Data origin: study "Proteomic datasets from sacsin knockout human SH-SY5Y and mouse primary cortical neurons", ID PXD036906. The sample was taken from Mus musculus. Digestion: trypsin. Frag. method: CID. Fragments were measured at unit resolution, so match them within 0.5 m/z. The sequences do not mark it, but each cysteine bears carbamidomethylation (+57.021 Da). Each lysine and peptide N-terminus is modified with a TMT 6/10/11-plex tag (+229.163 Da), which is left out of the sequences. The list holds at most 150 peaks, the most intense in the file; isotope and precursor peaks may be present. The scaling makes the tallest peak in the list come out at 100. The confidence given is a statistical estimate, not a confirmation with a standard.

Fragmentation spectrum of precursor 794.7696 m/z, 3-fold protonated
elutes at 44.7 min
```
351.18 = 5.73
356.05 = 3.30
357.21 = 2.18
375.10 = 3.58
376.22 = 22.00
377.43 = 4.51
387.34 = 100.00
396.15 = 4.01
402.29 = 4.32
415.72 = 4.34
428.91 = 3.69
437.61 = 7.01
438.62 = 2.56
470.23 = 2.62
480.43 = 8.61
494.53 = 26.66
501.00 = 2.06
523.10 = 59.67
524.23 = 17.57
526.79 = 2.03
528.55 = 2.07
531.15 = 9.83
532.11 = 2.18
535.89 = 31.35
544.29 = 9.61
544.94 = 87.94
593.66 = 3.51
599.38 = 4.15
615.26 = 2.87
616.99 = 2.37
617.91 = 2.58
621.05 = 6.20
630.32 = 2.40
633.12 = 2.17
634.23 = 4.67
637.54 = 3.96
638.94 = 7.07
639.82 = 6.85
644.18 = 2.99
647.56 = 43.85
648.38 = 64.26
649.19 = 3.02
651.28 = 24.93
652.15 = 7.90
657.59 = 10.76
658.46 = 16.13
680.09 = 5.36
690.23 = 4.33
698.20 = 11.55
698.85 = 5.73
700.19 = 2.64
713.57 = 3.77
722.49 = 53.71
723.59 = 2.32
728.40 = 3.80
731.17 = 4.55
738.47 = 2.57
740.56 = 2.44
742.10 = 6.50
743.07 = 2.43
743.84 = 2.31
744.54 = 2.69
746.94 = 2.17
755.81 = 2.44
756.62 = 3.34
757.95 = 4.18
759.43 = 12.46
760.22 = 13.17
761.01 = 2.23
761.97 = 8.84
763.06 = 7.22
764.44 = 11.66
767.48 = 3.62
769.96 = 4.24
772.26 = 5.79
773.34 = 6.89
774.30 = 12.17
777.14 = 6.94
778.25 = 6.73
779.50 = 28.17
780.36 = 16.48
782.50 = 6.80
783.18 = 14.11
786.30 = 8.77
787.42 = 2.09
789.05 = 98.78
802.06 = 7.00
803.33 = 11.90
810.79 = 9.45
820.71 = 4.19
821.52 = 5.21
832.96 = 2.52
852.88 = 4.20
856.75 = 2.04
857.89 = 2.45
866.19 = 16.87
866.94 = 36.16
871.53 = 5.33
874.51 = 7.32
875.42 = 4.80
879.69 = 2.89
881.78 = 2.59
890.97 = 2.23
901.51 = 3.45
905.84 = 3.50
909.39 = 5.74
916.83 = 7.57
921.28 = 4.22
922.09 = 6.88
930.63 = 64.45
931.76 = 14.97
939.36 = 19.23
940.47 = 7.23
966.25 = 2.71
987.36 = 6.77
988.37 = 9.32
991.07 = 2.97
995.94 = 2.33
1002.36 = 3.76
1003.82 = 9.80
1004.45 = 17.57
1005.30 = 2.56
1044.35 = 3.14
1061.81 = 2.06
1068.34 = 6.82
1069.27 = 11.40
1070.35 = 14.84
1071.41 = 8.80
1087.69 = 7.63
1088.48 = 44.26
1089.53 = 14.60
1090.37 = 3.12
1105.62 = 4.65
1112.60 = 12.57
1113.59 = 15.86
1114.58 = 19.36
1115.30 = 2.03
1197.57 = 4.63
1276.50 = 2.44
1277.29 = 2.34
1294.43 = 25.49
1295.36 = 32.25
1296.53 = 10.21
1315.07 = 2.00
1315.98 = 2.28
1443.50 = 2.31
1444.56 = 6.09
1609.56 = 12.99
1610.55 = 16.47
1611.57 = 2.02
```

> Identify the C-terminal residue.
Lysine, i.e. K.

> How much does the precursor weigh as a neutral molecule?
2381.287 Da, found by subtracting 1.00728 from the m/z and multiplying the difference by 3.

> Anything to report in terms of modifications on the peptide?
No, nothing to report.

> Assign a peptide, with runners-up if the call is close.
  KADTLTPEECQQFK (confidence 99%)

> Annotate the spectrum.
y1: 376.22
y2: 523.10
y3: 651.28
y4: 779.50
y5: 939.36
y6: 1068.34
y7: 1197.57
y8: 1294.43
y8++: 647.56
y9++: 698.20
y11: 1609.56
b2: 658.46
b3: 773.34
b3++: 387.34
b4: 874.51
b5++: 494.53
b6: 1088.48
b6++: 544.94
b8++: 657.59
b9++: 722.49
b11++: 866.94
b12++: 930.63
b13++: 1004.45
a2: 630.32
precursor-H2O+++: 789.05
y2 isotope: 524.23
y3 isotope: 652.15
y4 isotope: 780.36
b4 isotope: 875.42
y5 isotope: 940.47
b6 isotope: 1089.53

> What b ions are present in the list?
b2, b3, b4, b5, b6, b8, b9, b11, b12 and b13.